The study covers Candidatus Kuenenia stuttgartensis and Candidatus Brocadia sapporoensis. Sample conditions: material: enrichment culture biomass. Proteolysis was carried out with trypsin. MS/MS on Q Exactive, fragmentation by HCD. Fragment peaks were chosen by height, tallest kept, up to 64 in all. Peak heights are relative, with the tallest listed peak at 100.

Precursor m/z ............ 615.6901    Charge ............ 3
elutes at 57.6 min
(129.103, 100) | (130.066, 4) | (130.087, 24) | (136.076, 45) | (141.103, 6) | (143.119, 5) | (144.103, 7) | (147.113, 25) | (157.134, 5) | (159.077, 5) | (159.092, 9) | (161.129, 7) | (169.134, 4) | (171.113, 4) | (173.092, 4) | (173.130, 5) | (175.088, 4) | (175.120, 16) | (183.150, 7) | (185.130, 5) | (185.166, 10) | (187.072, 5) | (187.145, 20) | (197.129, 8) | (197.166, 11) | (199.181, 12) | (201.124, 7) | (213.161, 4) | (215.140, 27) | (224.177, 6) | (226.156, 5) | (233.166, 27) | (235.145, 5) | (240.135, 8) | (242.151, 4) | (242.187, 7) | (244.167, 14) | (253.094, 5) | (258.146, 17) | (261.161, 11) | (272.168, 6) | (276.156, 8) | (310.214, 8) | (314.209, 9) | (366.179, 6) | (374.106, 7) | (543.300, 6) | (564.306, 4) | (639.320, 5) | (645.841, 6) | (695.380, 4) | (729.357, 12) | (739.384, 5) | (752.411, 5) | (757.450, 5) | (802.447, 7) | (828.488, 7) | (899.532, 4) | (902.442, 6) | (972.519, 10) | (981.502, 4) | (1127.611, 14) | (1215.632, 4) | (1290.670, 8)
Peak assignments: 147.113 y1 +K, 276.156 y2 +E, 1127.611 y9, 564.306 y9++, 1290.670 y10 +Y, 645.841 y10++, 695.380 y11++ +V, 802.447 y13++ +TL, 242.187 b2 +KL, 129.103 y1-H2O, 130.087 y1-NH3, 258.146 y2-H2O, 224.177 b2-H2O, 314.209 int(TLV), 136.076 Imm-Y
Candidate: KLTLVYPDREIQIEK
Assignment confidence: very likely, 90%
Also possible: -
Modifications: none; Formula: C84H141N21O25; Calculated monoisotopic mass: 1844.0407 Da; Precursor error: +4.2 ppm; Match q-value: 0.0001; Residues the ladder does not order: K1-L2, T3-L4, P7-I13